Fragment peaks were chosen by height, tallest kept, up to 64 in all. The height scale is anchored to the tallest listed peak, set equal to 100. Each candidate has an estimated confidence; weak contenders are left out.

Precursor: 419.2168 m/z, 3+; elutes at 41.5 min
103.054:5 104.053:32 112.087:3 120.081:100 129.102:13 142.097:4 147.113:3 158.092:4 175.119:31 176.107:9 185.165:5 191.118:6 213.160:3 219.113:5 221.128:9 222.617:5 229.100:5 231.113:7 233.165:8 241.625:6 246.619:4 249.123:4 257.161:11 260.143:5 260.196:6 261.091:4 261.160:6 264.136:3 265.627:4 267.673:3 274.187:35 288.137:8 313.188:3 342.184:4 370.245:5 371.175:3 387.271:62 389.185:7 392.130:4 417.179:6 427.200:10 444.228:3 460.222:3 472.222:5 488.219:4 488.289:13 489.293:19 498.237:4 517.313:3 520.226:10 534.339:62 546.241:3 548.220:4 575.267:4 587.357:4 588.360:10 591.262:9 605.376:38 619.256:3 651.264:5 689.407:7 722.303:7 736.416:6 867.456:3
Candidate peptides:
  MKEMMAFLVR 98%
Mods: none | Bond coverage: 8 of 9 | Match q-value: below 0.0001 | Measured neutral mass: 1254.629 Da
Peaks accounted for:
ion	m/z
y1	175.119
y2	274.187
y3	387.271
y4	534.339
y4²⁺	267.673
y5	605.376
y6	736.416
y7	867.456
b2	260.143
b3	389.185
b4	520.226
b5	651.264
b6	722.303
y1-NH3	158.092
y2-NH3	257.161
y3-NH3	370.245
y4-NH3	517.313
b3-H2O	371.175
int(LV-CO)	185.165
int(AF-CO)	191.118
int(LV)	213.160
int(AF)	219.113
int(FL-CO)	233.165
int(EM)	261.091
int(FL)	261.160
int(EMM)	392.130
immonium M	104.053
immonium R-NH3	112.087
immonium F	120.081

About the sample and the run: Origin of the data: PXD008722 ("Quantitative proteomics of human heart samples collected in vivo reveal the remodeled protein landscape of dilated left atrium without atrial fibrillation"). The specimen is from Homo sapiens. Recorded for this sample: material: right atrium biopsy; clinical group: mitral valve regurgitation; fraction: 6. Proteins were digested with trypsin. Precursors were fragmented using HCD; instrument: Q Exactive.